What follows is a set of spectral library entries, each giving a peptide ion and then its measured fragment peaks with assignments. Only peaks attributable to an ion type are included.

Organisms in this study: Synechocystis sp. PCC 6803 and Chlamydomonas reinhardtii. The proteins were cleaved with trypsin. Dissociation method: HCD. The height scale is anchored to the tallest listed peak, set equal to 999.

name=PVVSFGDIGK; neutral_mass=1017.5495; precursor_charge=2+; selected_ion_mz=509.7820
#m/z | 相対強度 | 帰属
120.081 | 37 | Imm-F
129.102 | 70 | y(1)-H2O
130.086 | 20 | y(1)-NH3
147.112 | 55 | y(1)
169.133 | 999 | a(2)
186.123 | 30 | y(2)-H2O
187.107 | 28 | y(2)-NH3
197.128 | 528 | b(2)
204.134 | 195 | y(2)
229.119 | 16 | int(DI)
235.107 | 24 | int(SF)
292.128 | 11 | int(SFG)
296.196 | 80 | b(3)
317.217 | 217 | y(3)
320.123 | 64 | int(FGD)
383.227 | 21 | b(4)
407.155 | 96 | int(SFGD)
432.244 | 25 | y(4)
433.209 | 18 | int(FGDI)
489.265 | 105 | y(5)
619.307 | 28 | y(6)-NH3
636.333 | 172 | y(6)
702.343 | 44 | b(7)
705.356 | 22 | y(7)-H2O
723.364 | 371 | y(7)
804.426 | 25 | y(8)-H2O
822.433 | 620 | y(8)
921.501 | 153 | y(9)
END
Match probability: 99%

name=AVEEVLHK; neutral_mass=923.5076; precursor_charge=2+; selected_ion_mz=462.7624
#m/z | 相対強度 | 帰属
129.102 | 46 | y(1)-H2O
130.086 | 47 | y(1)-NH3
143.118 | 999 | a(2)
147.113 | 69 | y(1)
171.113 | 307 | b(2)
201.124 | 52 | int(VE-CO)
229.118 | 48 | int(VE)
231.098 | 21 | int(EE-CO)
251.150 | 74 | int(LH)
259.092 | 49 | int(EE)
266.161 | 119 | y(2)-H2O
284.172 | 297 | y(2)
300.155 | 36 | b(3)
350.218 | 24 | int(VLH)
358.160 | 62 | int(VEE)
368.703 | 115 | y(6)-H2O²⁺
397.256 | 100 | y(3)
427.243 | 58 | y(7)²⁺
429.196 | 22 | b(4)
479.259 | 24 | int(EVLH)
496.324 | 71 | y(4)
607.356 | 32 | y(5)-H2O
625.366 | 146 | y(5)
736.398 | 157 | y(6)-H2O
754.407 | 654 | y(6)
853.476 | 35 | y(7)
END
Match probability: 99%

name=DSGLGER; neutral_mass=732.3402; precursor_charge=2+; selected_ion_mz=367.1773
#m/z | 相対強度 | 帰属
145.061 | 33 | int(SG)
158.092 | 60 | y(1)-NH3
175.071 | 629 | a(2)
175.119 | 260 | y(1)
185.055 | 226 | b(2)-H2O
187.071 | 69 | int(GE)
203.066 | 175 | b(2)
237.637 | 43 | y(4)²⁺
240.134 | 24 | int(SGL-H2O)
242.077 | 261 | b(3)-H2O
258.145 | 27 | int(SGL)
260.087 | 81 | b(3)
304.161 | 27 | y(2)
344.156 | 88 | y(3)-NH3
361.182 | 879 | y(3)
474.265 | 273 | y(4)
514.260 | 56 | y(5)-NH3
531.287 | 999 | y(5)
600.307 | 40 | y(6)-H2O
618.318 | 52 | y(6)
END
Match probability: 99%

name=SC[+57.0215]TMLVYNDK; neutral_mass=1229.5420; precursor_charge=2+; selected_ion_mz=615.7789
#m/z | 相対強度 | 帰属
331.105 | 636 | b(3)-H2O
349.117 | 463 | b(3)
539.244 | 943 | y(4)
638.311 | 999 | y(5)
751.397 | 915 | y(6)
983.487 | 619 | y(8)
END
Match probability: 99%

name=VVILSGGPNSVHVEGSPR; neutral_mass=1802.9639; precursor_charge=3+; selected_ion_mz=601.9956
#m/z | 相対強度 | 帰属
171.149 | 915 | a(2)
199.144 | 999 | b(2)
213.159 | 160 | int(VI)
312.227 | 306 | b(3)
416.226 | 258 | y(4)
545.266 | 368 | y(5)
589.801 | 307 | y(11)²⁺
618.311 | 302 | y(12)²⁺
644.334 | 276 | y(6)
646.820 | 463 | y(13)²⁺
647.322 | 474 | y(13)²⁺ 13C
690.336 | 929 | y(14)²⁺
738.369 | 139 | y(15)-NH3²⁺
746.879 | 577 | y(15)²⁺
781.393 | 958 | y(7)
880.462 | 336 | y(8)
967.489 | 372 | y(9)
END
Match probability: 99%